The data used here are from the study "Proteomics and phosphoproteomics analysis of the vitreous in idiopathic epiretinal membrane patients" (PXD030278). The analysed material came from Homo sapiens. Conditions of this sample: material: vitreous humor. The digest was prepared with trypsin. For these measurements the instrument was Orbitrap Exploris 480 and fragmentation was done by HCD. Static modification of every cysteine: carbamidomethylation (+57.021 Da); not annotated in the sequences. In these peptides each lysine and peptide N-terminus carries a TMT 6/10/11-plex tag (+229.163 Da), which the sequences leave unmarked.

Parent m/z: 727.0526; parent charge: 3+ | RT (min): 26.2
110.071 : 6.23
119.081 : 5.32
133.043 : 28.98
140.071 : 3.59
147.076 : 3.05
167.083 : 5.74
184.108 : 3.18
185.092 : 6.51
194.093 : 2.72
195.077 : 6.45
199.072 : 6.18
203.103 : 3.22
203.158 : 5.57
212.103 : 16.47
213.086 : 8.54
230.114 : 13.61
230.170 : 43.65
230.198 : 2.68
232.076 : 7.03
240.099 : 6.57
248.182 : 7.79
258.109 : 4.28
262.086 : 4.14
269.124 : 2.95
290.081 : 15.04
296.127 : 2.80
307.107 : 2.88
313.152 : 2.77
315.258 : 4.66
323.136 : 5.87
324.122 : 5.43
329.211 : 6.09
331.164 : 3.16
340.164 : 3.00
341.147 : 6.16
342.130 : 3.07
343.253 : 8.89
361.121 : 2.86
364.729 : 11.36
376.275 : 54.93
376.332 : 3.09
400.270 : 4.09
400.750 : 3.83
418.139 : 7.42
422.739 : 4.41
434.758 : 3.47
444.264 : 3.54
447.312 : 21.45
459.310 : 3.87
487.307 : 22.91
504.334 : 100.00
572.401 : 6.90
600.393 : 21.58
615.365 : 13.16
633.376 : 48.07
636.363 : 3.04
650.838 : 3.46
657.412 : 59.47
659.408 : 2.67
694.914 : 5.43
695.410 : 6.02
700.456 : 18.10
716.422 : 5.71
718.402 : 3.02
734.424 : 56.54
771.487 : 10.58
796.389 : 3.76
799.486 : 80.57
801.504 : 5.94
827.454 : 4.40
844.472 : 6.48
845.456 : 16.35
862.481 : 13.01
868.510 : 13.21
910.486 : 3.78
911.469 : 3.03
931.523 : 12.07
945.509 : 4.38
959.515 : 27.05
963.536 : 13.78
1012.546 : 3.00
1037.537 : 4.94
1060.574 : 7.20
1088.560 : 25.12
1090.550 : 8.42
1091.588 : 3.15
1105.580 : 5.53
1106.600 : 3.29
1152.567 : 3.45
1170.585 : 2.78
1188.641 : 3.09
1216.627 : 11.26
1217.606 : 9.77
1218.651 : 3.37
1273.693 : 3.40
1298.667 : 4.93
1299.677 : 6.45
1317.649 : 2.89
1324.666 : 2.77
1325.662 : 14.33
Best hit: LGSLGAACEQTQTEGAK - firm, 99%
PTMs: only the fixed ones | Monoisotopic mass: 2178.1356 Da | Error: +0.2 ppm | Share of listed intensity explained: 70% | Bond coverage: 14 of 16 | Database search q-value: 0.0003 | Protein's organism: Homo sapiens | Order not fixed by the main ion series: G2-S3
Annotation: 133.043 [imm C(cam)], 212.103 [QT-H2O internal], 230.114 [QT internal], 230.170 [intact tag], 232.076 [AC internal], 240.099 [EQ-H2O internal], 258.109 [EQ internal], 262.086 [CE-CO internal], 290.081 [CE internal], 315.258 [a1], 343.253 [b1], 376.275 [y1], 418.139 [CEQ internal], 422.739 [y6-H2O 2+], 447.312 [y2], 459.310 [a3], 487.307 [b3], 504.334 [y3], 600.393 [b4], 615.365 [y4-H2O], 633.376 [y4], 657.412 [b5], 734.424 [y5], 771.487 [a7], 799.486 [b7], 844.472 [y6-H2O], 845.456 [y6-NH3], 862.481 [y6], 931.523 [a8], 959.515 [b8], 963.536 [y7], 1088.560 [b9], 1091.588 [y8], 1216.627 [b10]